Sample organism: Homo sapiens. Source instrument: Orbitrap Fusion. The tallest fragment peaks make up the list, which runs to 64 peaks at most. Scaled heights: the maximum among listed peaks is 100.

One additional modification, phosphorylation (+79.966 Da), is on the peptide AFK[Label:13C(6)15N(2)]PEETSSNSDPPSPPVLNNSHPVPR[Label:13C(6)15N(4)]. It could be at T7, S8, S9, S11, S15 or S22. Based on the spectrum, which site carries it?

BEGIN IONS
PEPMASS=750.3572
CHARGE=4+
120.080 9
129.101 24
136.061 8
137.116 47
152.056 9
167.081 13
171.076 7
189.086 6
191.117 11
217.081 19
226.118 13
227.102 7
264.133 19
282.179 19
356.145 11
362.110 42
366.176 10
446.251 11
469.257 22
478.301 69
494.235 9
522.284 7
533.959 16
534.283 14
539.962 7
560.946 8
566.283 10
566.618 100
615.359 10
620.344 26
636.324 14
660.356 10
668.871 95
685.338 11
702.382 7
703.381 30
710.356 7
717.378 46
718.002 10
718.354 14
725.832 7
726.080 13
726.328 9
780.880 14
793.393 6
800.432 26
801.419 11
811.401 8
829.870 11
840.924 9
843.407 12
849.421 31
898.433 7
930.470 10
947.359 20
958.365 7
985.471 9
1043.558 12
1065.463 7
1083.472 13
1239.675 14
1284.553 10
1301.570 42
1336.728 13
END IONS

The modification is placed on S15, which gives AFK[Label:13C(6)15N(2)]PEETSSNSDPPS[Phospho]PPVLNNSHPVPR[Label:13C(6)15N(4)]. Supporting ion data: y15+++ at 566.618, y15++ at 849.421 and b12 at 1301.570. Fit: S15, not S11. Take y15+++ at 566.618, y15++ at 849.421 and b12 at 1301.570: this evidence fits S15 and not S9. With the modification on S15 there is a fit to y15+++ at 566.618, y15++ at 849.421 and b12 at 1301.570; with it on S8 there is not.

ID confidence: 99%
Assignments:
120.080 imm F
171.076 TS-H2O internal
189.086 TS internal
191.117 a2
227.102 PE internal
282.179 y2
356.145 PEE internal
362.110 PPS[Phospho] internal
446.251 y12+++
478.301 y4
522.284 y9++
566.618 y15+++
615.359 y5
620.344 y11++
660.356 y12-NH3++
668.871 y12++
702.382 y6
703.381 y13-H3PO4++
710.356 b6
793.393 b7-H2O
800.432 y15-H3PO4++
811.401 b7
849.421 y15++
898.433 b8
930.470 y8
985.471 b9
1043.558 y9
1083.472 b20-NH3++
1239.675 y11
1284.553 b12-NH3
1301.570 b12
1336.728 y12